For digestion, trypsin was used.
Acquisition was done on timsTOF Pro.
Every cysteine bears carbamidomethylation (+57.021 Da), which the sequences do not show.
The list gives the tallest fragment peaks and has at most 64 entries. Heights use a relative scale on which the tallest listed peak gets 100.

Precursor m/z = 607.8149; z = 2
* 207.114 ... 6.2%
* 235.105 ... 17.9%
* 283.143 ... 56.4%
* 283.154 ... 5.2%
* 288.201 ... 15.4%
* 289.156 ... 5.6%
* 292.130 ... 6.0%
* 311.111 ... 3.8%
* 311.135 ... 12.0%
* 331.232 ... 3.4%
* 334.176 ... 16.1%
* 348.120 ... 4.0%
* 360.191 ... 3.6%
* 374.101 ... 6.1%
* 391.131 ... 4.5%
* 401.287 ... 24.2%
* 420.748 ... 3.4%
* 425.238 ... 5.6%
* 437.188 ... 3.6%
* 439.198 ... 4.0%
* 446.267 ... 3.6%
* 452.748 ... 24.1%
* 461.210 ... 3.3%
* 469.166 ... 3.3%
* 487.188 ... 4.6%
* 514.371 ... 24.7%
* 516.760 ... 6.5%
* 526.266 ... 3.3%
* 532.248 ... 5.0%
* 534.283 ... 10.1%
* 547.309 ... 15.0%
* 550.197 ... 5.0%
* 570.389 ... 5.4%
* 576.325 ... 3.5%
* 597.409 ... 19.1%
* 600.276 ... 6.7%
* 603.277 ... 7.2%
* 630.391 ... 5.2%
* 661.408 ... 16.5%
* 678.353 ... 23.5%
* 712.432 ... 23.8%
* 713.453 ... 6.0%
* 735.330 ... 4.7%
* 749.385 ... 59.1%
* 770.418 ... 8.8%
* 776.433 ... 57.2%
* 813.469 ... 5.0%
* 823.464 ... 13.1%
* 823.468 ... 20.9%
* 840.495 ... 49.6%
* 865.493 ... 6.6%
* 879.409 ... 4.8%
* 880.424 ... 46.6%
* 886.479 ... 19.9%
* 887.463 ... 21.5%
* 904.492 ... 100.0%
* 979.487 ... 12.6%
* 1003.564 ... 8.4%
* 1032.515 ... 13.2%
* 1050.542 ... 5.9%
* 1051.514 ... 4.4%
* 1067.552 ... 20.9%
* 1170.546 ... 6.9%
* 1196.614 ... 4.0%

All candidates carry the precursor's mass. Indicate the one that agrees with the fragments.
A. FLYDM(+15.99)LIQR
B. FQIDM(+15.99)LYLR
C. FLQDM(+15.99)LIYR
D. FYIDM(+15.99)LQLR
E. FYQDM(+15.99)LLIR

Result: E, FYQDM(+15.99)LLIR. Matched fragment ions of the b and y series: 2 for A, 3 for B, 2 for C, 6 for D and 11 for E.

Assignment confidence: 99%
Peaks accounted for: 288.201 [y(2) +IR]; 401.287 [y(3) +L]; 514.371 [y(4) +L]; 661.408 [y(5) +M(+15.99)]; 776.433 [y(6) +D]; 904.492 [y(7) +Q]; 452.748 [y(7)++]; 1067.552 [y(8) +Y]; 534.283 [y(8)++]; 311.135 [b(2) +FY]; 439.198 [b(3) +Q]; 597.409 [y(5)-CH4SO]; 712.432 [y(6)-CH4SO]; 840.495 [y(7)-CH4SO]; 886.479 [y(7)-H2O]; 887.463 [y(7)-NH3]; 420.748 [y(7)-CH4SO++]; 1050.542 [y(8)-NH3]; 283.143 [a(2)]; 292.130 [int(YQ)]; 391.131 [int(QDM(+15.99))]
Likely also present: YAVMAMTDLAK, charge 2, m/z 607.30; its peaks: 331.232 [y(3)]; 334.176 [b(3)]; 547.309 [y(5)]; 678.353 [y(6)]; 749.385 [y(7)]; 880.424 [y(8)]